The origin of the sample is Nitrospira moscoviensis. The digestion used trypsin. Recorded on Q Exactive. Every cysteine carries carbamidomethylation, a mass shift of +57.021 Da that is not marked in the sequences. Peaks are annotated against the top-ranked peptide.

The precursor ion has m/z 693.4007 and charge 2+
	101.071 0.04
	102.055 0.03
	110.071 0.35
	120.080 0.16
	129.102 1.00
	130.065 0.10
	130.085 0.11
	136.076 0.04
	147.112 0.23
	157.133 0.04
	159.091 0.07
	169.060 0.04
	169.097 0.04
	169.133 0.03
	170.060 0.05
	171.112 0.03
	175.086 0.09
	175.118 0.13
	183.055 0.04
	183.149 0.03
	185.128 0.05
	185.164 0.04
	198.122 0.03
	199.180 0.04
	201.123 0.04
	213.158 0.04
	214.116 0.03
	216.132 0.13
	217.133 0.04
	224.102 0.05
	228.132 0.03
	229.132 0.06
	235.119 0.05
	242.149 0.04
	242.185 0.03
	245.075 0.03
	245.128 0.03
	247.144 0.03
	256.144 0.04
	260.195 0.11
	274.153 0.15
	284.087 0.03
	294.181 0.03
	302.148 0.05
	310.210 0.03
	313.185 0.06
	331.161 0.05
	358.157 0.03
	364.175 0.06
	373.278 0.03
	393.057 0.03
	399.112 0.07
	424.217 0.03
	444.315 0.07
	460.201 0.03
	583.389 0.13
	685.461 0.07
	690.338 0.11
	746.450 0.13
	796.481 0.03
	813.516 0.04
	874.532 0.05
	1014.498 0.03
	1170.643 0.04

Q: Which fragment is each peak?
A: 147.112 -> y(1) +K | 260.195 -> y(2) +L | 373.278 -> y(3) +L | 444.315 -> y(4) +A | 685.461 -> y(7) +GAI | 813.516 -> y(8) +Q | 216.132 -> b(2) +SK | 331.161 -> b(3) +D | 460.201 -> b(4) +E | 129.102 -> y(1)-H2O | 130.085 -> y(1)-NH3 | 242.185 -> y(2)-H2O | 796.481 -> y(8)-NH3 | 198.122 -> b(2)-H2O | 101.071 -> imm Q | 102.055 -> imm E

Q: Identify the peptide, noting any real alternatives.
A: SKDELQGAIALLK (99%)